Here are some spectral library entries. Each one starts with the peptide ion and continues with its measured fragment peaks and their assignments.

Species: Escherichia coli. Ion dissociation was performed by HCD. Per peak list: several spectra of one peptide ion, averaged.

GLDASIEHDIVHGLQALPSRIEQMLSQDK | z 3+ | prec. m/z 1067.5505
• 229.16, 15
• 262.14, 10 <y2>
• 286.14, 13 <b3>
• 355.16, 7
• 444.21, 8 <b5>
• 477.23, 16 <y4>
• 488.26, 9
• 516.26, 62
• 601.35, 13
• 629.34, 100
• 716.37, 8 <y12^2>
• 793.41, 10 <b15^2>
• 823.40, 8 <b8>
• 828.92, 13 <b16^2>
• 839.48, 44
• 938.42, 12 <b9>
• 949.17, 7
• 957.52, 12 <y17^2>
• 972.51, 11 <y26^3>
• 1011.51, 10
• 1026.04, 15 <y18^2>
• 1051.51, 9 <b10>
• 1061.55, 11 <prec-H2O^3>
• 1061.89, 25 <prec-NH3^3>
• 1075.57, 11 <y19^2>
• 1128.56, 7
• 1132.12, 9 <y20^2>
• 1132.62, 14 <y20^2+i>
• 1150.58, 12 <b11>
• 1189.63, 19 <y21^2>
• 1216.06, 7
• 1258.17, 21 <y22^2>
• 1306.17, 7 <b24^2>
• 1322.69, 19 <y23^2>
• 1362.71, 8 <b25^2>
• 1414.72, 8 <y12-NH3>
• 1422.76, 8 <y25^2>
• 1423.73, 10
• 1431.74, 19 <y12>
• 1470.75, 7
Est. probability: 0.99

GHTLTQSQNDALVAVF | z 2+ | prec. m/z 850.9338
• 120.08, 71 <imm(F)>
• 129.10, 59
• 130.09, 23
• 136.08, 87
• 143.12, 70
• 147.11, 42
• 159.09, 26
• 166.09, 42 <y1>
• 173.13, 31
• 175.12, 56
• 185.16, 30 <int. LV-CO>
• 197.13, 24
• 200.14, 20
• 201.12, 44
• 212.10, 26 <int. TQ-H2O>
• 213.16, 28 <int. LV>
• 230.11, 57 <int. TQ>
• 242.15, 31
• 265.15, 61 <y2>
• 301.12, 22 <int. NDA>
• 445.17, 20 <int. SQND>
• 510.26, 21 <b5>
• 541.75, 37 <b10^2>
• 568.26, 41 <b11-H2O^2>
• 568.76, 48 <b11-NH3^2>
• 577.27, 83 <b11^2>
• 604.28, 22
• 616.29, 22
• 620.31, 21 <b6-H2O>
• 624.80, 40 <b12-H2O^2>
• 625.30, 48 <b12-H2O^2+i>
• 626.80, 23
• 633.81, 54 <b12^2>
• 638.33, 31 <b6>
• 674.84, 24
• 853.42, 21 <b8>
• 1153.52, 97 <b11>
• 1266.61, 100 <b12>
• 1365.67, 37 <b13>
• 1436.71, 34 <b14>
Est. probability: 0.99

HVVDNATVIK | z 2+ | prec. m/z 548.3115
• 84.04, 6
• 84.08, 21 <imm(K-NH3)>
• 86.10, 62 <imm(L/I)>
• 101.07, 7
• 102.06, 4
• 110.07, 100 <imm(H)>
• 129.10, 33 <y1-H2O>
• 130.09, 23 <y1-NH3>
• 136.08, 11
• 138.07, 7
• 143.08, 9
• 147.11, 40 <y1>
• 158.09, 4
• 164.12, 9
• 173.13, 5
• 175.12, 16
• 185.16, 7
• 209.14, 86 <a2>
• 223.16, 12
• 237.13, 53 <b2>
• 242.19, 2 <y2-H2O>
• 260.20, 21 <y2>
• 318.19, 8 <b3-H2O>
• 336.20, 6 <b3>
• 359.27, 5 <y3>
• 384.15, 5
• 451.23, 4 <b4>
• 460.31, 4 <y4>
• 483.22, 12
• 565.27, 8 <b5>
• 582.29, 9
• 636.31, 10 <b6>
• 645.39, 5 <y6>
• 719.35, 17 <b7-H2O>
• 737.36, 12 <b7>
• 760.42, 5 <y7>
• 818.42, 7 <b8-H2O>
• 836.42, 9 <b8>
• 859.49, 25 <y8>
• 958.56, 7 <y9>
Est. probability: 0.99

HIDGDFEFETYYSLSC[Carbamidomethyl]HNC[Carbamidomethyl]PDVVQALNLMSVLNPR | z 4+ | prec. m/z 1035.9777
• 110.07, 23 <imm(H)>
• 120.08, 45 <imm(F)>
• 129.10, 15
• 136.08, 89 <imm(Y)>
• 175.12, 32 <y1>
• 183.15, 14
• 213.09, 21 <int. PD>
• 223.16, 33 <a2>
• 251.15, 30 <b2>
• 255.15, 19 <y2-NH3>
• 272.17, 93 <y2>
• 326.17, 14
• 369.19, 14 <y3-NH3>
• 386.21, 62 <y3>
• 499.30, 51 <y4>
• 538.23, 17 <b5>
• 587.24, 17 <b10-H2O^2>
• 598.37, 26 <y5>
• 668.78, 17 <b11-H2O^2>
• 685.40, 83 <y6>
• 798.39, 15
• 814.33, 29 <b7>
• 816.44, 100 <y7>
• 929.53, 31 <y8>
• 961.41, 14 <b8>
• 1043.57, 59 <y9>
• 1083.51, 18
• 1090.45, 18 <b9>
• 1109.48, 16
• 1156.65, 24 <y10>
• 1173.48, 17 <b10-H2O>
• 1188.47, 26 <b19^2>
• 1191.49, 17 <b10>
• 1227.69, 17 <y11>
• 1284.57, 17
• 1293.65, 50
• 1294.49, 29
• 1344.05, 22 <b22^2>
• 1354.56, 14 <b11>
• 1393.57, 15 <b23^2>
Est. probability: 0.99